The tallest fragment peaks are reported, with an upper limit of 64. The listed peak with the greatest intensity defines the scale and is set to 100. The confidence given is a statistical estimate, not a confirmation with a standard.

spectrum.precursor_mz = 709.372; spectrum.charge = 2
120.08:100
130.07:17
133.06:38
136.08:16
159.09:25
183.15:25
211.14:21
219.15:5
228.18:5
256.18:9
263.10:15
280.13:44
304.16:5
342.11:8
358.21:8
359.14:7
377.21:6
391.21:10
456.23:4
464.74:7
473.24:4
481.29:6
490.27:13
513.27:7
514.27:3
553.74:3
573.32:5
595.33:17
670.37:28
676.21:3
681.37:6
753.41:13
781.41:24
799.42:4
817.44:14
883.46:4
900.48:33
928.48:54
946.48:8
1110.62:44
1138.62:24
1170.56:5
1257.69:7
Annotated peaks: 120.08 [imm. F], 133.06 [y1], 159.09 [imm. W], 183.15 [int(PI-CO)], 211.14 [int(PI)], 228.18 [a2], 256.18 [b2], 263.10 [y2-NH3], 280.13 [y2], 358.21 [int(FPI)], 391.21 [b6^2], 456.23 [b7-NH3^2], 464.74 [b7^2], 473.24 [y4-NH3], 481.29 [b4], 490.27 [y4], 513.27 [b8^2], 595.33 [b5], 753.41 [a6], 781.41 [b6], 900.48 [a7], 928.48 [b7], 1110.62 [a9], 1138.62 [b9]
Proposed sequence: RVPQNWFPIFN
Conf.: 99%
Mods: none; Molecular formula: C69H96N18O15; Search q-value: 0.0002; Organism: Homo sapiens; Precursor neutral mass: 1416.729 Da; Order taken from the database: R1-V2, P3-Q4

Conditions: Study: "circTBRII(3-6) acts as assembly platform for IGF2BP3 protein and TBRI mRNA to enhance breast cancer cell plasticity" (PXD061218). Species sampled: Homo sapiens. Proteins were subjected to digestion with trypsin. MS2 spectra: HCD, acquired on Orbitrap Exploris 480.